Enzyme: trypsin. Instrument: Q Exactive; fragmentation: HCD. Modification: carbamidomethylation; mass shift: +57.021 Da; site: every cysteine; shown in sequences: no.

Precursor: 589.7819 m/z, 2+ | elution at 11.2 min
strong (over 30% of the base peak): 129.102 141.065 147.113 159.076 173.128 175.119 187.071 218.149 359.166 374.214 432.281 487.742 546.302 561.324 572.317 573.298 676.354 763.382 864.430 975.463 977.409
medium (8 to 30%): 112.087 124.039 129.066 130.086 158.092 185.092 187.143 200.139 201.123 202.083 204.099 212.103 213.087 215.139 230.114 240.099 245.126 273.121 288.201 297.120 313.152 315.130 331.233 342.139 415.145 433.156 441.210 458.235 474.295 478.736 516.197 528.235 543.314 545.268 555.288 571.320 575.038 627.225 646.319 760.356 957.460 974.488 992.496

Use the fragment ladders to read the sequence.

Given a precursor m/z of 589.7819 and a charge of 2+, the neutral mass equals 1177.549 Da.

y series, C-terminal end first, starting from the mass of water plus a proton (19.018):
y1 147.113: +128.095 = K
y2 218.149: +71.036 = A
y3 331.233: +113.084 = L/I
y4 432.281: +101.048 = T
y5 561.324: +129.043 = E
y6 676.354: +115.030 = D
y7 763.382: +87.028 = S
y8 864.430: +101.048 = T
y9 992.496: +128.066 = Q
Taking the last y ion from MH+ leaves 186.06 = a gap, perhaps W, or A + D, or E + G

b ladder, starting at 1.007 for a proton, read from the N-terminus:
b(n) 187.071: +186.064 = a gap, perhaps W, or A + D, or E + G
b(n) 315.130: +128.059 = Q

These singly charged ions give only part of the sequence: [186.064 Da]QTSDETLAK. Each L may be isoleucine.

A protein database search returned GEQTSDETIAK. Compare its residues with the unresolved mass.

GE accounts for the 186.064 gap (calc. 186.064).
Its calculated mass is 1177.546 Da, and the precursor gives 1177.549.

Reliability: confident
Explained peaks: 129.102 -> y1-H2O; 130.086 -> y1-NH3; 147.113 -> y1; 159.076 -> a2; 187.071 -> b2; 187.143 -> TI-CO internal; 200.139 -> y2-H2O; 201.123 -> y2-NH3; 212.103 -> QT-H2O internal; 215.139 -> TI internal; 218.149 -> y2; 230.114 -> QT internal; 297.120 -> b3-H2O; 315.130 -> b3; 331.233 -> y3; 432.281 -> y4; 433.156 -> TSDE internal; 487.742 -> y9-H2O 2+; 543.314 -> y5-H2O; 561.324 -> y5; 676.354 -> y6; 763.382 -> y7; 864.430 -> y8; 975.463 -> y9-NH3; 992.496 -> y9